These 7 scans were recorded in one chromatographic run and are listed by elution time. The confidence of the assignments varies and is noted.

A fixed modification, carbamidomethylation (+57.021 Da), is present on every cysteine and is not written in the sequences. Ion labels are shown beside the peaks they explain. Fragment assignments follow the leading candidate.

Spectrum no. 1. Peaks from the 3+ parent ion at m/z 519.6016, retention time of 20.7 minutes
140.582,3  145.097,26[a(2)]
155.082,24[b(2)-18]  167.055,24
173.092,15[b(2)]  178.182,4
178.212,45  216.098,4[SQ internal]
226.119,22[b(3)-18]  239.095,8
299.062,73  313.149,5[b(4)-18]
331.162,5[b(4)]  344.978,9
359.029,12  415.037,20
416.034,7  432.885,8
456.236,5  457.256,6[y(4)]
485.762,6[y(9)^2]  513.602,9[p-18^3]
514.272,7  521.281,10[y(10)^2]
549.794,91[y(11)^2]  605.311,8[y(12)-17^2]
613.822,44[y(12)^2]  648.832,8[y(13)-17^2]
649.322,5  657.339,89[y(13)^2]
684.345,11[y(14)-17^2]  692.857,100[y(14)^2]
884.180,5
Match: ATASQGASQARAPQGR
Posterior probability: 90%
Other contenders: none
Modified residues: none; Molecular formula: C61H105N25O23; Matched intensity: 67%; Backbone bonds with an ion: 7 of 15; Organism: Macaca mulatta; Specificity: one end was not made by the enzyme

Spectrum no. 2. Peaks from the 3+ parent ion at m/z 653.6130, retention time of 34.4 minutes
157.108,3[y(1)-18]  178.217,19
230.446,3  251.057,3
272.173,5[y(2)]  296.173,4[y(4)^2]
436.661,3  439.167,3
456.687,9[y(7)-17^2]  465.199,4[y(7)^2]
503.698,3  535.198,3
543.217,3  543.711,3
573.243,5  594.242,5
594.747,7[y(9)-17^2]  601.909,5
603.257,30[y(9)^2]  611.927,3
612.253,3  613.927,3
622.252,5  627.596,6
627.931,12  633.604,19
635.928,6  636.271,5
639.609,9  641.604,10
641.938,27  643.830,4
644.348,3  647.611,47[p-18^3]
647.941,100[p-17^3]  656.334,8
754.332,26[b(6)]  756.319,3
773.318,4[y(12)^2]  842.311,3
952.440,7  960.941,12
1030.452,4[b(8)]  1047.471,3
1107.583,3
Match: CPRPQDFENGEYRPR and a calcium ion in place of two protons (+37.947 Da), position not fixed by the fragments
Posterior probability: 40%
Other contenders: none

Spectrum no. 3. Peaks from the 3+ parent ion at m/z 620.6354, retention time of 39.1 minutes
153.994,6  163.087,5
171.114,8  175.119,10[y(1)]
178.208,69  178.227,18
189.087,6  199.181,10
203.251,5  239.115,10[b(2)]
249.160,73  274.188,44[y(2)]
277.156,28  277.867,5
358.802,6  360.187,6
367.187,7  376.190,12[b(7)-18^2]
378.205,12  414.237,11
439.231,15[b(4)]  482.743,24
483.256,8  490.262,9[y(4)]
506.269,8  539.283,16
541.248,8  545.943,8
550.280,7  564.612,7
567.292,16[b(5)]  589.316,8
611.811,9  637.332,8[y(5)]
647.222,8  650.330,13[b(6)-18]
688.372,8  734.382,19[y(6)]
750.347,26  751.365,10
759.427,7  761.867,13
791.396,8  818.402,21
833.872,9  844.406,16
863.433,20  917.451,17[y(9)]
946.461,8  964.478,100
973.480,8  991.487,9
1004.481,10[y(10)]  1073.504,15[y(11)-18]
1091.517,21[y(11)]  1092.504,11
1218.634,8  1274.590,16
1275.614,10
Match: HTTVQTTSSGS(-h2o)GPFTDVR
Posterior probability: 80%
Other contenders: none

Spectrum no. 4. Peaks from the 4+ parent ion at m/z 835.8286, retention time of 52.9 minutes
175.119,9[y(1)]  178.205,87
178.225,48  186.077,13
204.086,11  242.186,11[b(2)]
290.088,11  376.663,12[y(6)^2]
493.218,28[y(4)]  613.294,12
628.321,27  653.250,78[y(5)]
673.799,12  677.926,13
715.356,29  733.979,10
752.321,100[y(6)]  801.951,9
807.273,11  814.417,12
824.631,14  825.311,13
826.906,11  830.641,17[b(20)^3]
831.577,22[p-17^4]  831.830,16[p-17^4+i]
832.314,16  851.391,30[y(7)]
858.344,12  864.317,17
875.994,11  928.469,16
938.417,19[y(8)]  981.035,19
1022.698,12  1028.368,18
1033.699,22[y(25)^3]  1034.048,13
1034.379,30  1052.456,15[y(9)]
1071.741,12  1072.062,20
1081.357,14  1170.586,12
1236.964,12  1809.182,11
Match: KLCSLDNGECDQFCHEEQNSVVCSCAR with a calcium ion in place of two protons (+37.947 Da) (unlocalised)
Posterior probability: 40%
Other contenders: none

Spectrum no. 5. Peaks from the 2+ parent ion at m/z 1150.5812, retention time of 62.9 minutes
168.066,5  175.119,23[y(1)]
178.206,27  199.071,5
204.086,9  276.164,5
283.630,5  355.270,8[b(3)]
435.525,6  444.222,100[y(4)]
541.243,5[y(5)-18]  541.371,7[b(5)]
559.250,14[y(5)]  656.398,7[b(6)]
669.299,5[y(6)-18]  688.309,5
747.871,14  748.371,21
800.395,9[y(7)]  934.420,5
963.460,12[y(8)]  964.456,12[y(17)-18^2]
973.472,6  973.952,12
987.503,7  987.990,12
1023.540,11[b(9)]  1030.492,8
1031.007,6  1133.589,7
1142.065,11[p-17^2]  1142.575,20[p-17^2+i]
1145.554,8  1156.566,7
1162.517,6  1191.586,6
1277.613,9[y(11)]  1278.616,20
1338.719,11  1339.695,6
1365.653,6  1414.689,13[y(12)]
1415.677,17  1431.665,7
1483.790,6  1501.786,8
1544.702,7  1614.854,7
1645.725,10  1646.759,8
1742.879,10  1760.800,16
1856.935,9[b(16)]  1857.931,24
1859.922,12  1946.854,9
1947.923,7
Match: KLISVDTEHSNIYLQN(deam)GPDR
Posterior probability: 99%
Other contenders: none
Modified residues: deamidation on N16; Molecular formula: C99H158N28O35; Matched intensity: 42%; Backbone bonds with an ion: 10 of 19

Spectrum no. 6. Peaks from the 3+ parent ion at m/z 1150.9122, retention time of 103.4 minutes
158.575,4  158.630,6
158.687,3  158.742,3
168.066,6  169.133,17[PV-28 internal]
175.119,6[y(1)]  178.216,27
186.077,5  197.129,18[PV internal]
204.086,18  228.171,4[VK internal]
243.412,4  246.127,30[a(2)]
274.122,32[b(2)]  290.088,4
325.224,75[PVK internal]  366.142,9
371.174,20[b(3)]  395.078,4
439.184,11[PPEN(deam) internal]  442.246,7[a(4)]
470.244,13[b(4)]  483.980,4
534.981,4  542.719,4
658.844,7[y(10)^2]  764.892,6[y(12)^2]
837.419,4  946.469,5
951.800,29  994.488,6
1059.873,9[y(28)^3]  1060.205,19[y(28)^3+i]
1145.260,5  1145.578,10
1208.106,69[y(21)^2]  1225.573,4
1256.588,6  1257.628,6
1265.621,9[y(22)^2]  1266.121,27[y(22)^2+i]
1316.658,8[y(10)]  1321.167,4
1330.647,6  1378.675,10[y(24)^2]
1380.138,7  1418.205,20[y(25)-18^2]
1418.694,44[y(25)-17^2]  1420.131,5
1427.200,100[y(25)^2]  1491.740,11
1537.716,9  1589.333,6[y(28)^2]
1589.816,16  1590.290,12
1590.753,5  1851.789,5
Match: CLPVKPPEN(deam)GKIISGAMEPDREYYFGQVVR
Posterior probability: 90%
Other contenders: none
Modified residues: deamidation on N9; Molecular formula: C154H240N40O46S2; Matched intensity: 69%; Backbone bonds with an ion: 10 of 29; Organism: Macaca mulatta

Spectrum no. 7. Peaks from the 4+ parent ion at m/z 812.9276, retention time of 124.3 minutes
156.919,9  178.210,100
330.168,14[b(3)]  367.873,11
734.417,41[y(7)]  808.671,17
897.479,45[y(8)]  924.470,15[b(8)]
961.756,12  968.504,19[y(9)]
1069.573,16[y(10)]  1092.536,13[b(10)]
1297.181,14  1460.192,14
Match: SEIIAHWSPAKLLLQMDSSATAYGSTVSKR with an M+1 precursor
Posterior probability: 60%
Other contenders: none

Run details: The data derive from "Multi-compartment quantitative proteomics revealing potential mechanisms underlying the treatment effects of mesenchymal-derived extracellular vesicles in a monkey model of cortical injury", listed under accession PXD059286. The sample was sourced from Macaca mulatta. Enzyme used for proteolysis: trypsin. The measurements used Orbitrap Fusion Lumos as the mass spectrometer and HCD for fragmentation.